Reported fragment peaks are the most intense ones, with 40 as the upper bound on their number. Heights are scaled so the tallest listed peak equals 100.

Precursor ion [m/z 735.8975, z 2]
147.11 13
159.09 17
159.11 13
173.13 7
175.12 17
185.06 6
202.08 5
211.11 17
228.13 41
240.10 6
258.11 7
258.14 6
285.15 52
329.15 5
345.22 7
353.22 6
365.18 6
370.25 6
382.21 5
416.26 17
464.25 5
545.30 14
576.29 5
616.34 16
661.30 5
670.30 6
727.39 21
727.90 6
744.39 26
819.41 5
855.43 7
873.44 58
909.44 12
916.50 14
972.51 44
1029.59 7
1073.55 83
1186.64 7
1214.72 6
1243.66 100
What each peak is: 175.12 is y1, 211.11 is b2-NH3, 228.13 is b2, 240.10 is int. EQ-H2O, 258.11 is int. EQ, 285.15 is b3, 329.15 is int. EQA, 345.22 is y3, 416.26 is y4, 545.30 is y5, 616.34 is y6, 727.39 is b7, 744.39 is y7, 855.43 is y8-H2O, 873.44 is y8, 972.51 is y9, 1073.55 is y10, 1186.64 is y11, 1243.66 is y12
Peptide call: VQGLTVEQAEAVAR (0.99)
Modified residues: none; Elemental formula: C62H107N19O22; Monoisotopic mass: 1469.7838 Da; Backbone bonds with an ion: 11 of 13; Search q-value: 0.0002; Residues the ladder does not order: V1-Q2, V12-A13

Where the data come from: Origin (species): Rattus norvegicus. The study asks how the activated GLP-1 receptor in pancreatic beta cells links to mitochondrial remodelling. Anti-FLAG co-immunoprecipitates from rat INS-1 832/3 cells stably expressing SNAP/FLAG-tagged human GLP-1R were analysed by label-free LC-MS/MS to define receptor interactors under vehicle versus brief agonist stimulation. Cleavage enzyme: trypsin. The peptide ions were fragmented by HCD; the mass spectrometer was Q Exactive.